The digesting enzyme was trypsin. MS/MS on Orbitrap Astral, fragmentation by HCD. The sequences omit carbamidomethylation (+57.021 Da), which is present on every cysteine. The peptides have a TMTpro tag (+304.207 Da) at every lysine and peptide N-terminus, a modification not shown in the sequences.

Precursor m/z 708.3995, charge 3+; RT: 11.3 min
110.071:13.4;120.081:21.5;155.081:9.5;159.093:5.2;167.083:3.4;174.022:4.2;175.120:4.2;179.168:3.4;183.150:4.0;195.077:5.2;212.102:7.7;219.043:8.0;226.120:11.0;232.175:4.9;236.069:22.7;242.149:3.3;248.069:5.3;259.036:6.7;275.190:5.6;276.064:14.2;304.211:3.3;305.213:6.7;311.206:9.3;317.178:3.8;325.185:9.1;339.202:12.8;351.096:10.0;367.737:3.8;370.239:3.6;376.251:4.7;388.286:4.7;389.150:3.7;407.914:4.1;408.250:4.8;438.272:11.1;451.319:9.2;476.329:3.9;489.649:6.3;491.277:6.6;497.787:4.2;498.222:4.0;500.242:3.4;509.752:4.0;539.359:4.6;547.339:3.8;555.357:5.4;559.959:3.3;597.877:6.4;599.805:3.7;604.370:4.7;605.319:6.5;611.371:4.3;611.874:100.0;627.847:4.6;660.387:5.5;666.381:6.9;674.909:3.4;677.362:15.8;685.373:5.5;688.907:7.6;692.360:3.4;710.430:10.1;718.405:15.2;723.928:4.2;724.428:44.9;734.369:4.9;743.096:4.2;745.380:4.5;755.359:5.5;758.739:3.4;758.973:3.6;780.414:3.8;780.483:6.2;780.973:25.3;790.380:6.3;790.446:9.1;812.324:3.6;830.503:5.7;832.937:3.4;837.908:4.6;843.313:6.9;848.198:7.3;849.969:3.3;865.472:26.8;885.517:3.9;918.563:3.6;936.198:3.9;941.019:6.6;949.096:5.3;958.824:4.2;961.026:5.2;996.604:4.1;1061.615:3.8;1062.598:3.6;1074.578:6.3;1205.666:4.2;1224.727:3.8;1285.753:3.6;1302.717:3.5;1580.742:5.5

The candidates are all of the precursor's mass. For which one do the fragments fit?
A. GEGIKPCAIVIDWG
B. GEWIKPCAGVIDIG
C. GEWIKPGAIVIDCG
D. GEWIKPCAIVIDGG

The answer is GEWIKPGAIVIDCG, option C. b and y ions that find a matching peak: 2 for A, 5 for B, 10 for C and 5 for D.

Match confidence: 0.99
Peaks accounted for: 236.069 is y2, 351.096 is y3, 491.277 is b2, 677.362 is b3, 790.446 is b4, 611.874 is b5++, 688.907 is b7++, 724.428 is b8++, 780.973 is b9++, 830.503 is b10++, 226.120 is internal PGA, 242.149 is internal GAI, 339.202 is internal PGAI, 389.150 is internal IDC, 438.272 is internal PGAIV, 159.093 is imm. W, 305.213 is cleaved tag